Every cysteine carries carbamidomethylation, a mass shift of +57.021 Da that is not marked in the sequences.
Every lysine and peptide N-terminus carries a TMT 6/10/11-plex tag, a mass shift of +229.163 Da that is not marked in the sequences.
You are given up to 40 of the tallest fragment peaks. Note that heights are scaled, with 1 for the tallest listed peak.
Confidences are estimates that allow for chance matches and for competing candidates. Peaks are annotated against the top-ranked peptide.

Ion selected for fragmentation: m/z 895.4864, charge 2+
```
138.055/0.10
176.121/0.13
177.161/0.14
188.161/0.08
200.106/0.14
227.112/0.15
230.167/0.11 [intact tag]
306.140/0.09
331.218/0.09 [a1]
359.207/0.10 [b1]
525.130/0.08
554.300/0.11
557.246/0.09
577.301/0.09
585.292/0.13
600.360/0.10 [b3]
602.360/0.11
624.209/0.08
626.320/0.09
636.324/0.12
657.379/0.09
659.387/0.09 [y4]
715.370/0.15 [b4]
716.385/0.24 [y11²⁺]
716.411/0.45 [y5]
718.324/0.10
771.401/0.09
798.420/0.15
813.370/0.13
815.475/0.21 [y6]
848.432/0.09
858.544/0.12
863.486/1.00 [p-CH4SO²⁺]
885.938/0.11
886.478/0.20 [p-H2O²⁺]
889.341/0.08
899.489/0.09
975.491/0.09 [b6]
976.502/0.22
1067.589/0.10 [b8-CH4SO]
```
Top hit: ELQDM[Oxidation]IVGPEGK
Probability correct: 98%
Chemical formula: C72[13C]8H134N16[15N]2O25S
Matched intensity: 49%
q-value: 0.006
Protein: Ferredoxin--nitrite reductase, chloroplastic (A0A482KHT8)
Location: 231-242
Measured neutral mass: 1788.958 Da

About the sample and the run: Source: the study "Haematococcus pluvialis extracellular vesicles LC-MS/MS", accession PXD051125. Recorded for this sample: organism: Haematococcus pluvialis; material: extracellular vesicles from culture medium; treatment: high light (350 µmol/m2/s) and sodium acetate (45 mM) stress; extract: exosome protein extraction kit, tryptic peptides; method: TMT labelling, HPLC fractionation, LC-MS/MS. The proteins underwent trypsin digestion.